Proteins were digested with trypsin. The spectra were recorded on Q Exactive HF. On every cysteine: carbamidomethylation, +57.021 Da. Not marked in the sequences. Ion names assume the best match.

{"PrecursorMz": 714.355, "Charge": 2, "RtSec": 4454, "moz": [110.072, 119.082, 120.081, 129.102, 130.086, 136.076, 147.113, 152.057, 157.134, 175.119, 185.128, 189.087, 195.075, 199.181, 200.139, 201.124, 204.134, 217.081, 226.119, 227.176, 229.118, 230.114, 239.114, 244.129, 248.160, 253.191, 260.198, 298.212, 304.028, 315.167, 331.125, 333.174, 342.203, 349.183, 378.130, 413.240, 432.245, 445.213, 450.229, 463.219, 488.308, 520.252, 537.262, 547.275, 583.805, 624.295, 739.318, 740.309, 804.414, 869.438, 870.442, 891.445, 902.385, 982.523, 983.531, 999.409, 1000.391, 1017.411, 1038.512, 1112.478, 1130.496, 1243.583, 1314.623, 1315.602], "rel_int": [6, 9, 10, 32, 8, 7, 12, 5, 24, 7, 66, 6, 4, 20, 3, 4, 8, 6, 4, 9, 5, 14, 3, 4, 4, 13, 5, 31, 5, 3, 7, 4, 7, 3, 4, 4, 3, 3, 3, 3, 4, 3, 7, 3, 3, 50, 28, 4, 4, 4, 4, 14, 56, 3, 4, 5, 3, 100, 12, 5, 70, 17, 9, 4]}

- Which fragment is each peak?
  175.119 [y1 +R]; 349.183 [y3 +SS]; 450.229 [y4 +T]; 537.262 [y5 +S]; 624.295 [y6 +S]; 739.318 [y7 +D]; 902.385 [y8 +Y]; 1017.411 [y9 +D]; 1130.496 [y10 +I]; 1243.583 [y11 +I]; 1314.623 [y12 +A]; 185.128 [b2 +IA]; 298.212 [b3 +I]; 804.414 [b7]; 891.445 [b8 +S]; 999.409 [y9-H2O]; 1000.391 [y9-NH3]; 1112.478 [y10-H2O]; 157.134 [a2]; 189.087 [internal ST]; 199.181 [internal II-CO]; 201.124 [internal ID-CO]; 227.176 [internal II]; 229.118 [internal ID]; 342.203 [internal IID]; 413.240 [internal AIID]; 136.076 [Y immonium]

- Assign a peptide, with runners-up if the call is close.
  IAIIDYDSSTSSR, secure

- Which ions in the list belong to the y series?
  y1, y3, y4, y5, y6, y7, y8, y9, y10, y11 and y12.

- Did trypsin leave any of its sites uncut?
  None present.